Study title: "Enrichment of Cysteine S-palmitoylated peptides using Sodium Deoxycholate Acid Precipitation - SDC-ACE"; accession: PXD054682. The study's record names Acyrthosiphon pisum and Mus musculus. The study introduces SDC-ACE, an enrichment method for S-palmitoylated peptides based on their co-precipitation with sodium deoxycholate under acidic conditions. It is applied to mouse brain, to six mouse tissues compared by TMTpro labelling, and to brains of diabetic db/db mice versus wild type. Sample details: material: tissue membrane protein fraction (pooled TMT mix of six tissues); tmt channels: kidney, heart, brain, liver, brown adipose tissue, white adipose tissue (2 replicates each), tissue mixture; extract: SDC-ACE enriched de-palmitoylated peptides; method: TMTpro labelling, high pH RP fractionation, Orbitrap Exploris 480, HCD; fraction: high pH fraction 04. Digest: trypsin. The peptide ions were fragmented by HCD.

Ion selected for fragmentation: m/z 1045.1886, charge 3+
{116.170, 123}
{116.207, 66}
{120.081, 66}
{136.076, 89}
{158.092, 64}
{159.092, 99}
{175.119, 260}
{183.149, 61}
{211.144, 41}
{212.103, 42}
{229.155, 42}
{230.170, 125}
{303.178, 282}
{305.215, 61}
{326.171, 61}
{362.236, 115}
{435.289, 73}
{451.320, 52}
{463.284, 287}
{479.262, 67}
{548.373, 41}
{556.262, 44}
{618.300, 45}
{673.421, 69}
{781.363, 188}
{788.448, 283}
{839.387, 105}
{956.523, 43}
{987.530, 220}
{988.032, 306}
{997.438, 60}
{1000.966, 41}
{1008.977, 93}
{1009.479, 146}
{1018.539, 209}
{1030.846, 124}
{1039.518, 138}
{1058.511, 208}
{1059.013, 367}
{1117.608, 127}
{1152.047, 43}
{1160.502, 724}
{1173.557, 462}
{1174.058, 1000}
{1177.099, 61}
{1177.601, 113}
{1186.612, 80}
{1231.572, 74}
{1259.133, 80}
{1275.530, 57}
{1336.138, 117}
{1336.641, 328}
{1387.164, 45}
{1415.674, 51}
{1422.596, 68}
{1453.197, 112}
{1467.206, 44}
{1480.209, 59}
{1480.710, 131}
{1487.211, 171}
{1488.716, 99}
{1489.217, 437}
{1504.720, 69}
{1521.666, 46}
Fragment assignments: y1 (175.119); y3 (303.178); y5 (618.300); y6 (781.363); y8 (997.438); y9 (1160.502); y10 (1275.530); y11 (1422.596); y12 (1521.666); y13^2 (839.387); y16^2 (1008.977); y17^2 (1058.511); y19^2 (1173.557); y22^2 (1336.138); b1 (362.236); b2 (463.284); b4 (673.421); b5 (788.448); b7 (1018.539); b8 (1117.608); b15^2 (987.530); b18^2 (1177.099); b23^2 (1480.209); y1-NH3 (158.092); a2 (435.289); precursor-NH3^3 (1039.518); internal PL-CO (183.149); internal PL (211.144); internal PLD (326.171); internal PLDTE (556.262); imm. F (120.081); imm. Y (136.076); imm. W (159.092); tag ion (305.215); b15^2 13C (988.032); y16^2 13C (1009.479); y17^2 13C (1059.013); y19^2 13C (1174.058); b18^2 13C (1177.601); y22^2 13C (1336.641); b23^2 13C (1480.710)
Assignment: [+304.2071]-GTPLDTEVPLERVFDYSEYWEGAR, 0.99
Calculated monoisotopic mass: 3132.5365 Da | Precursor error: +2.4 ppm | Cleavages seen: 16 of 23 | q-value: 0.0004 | Neutral mass: 3132.544 Da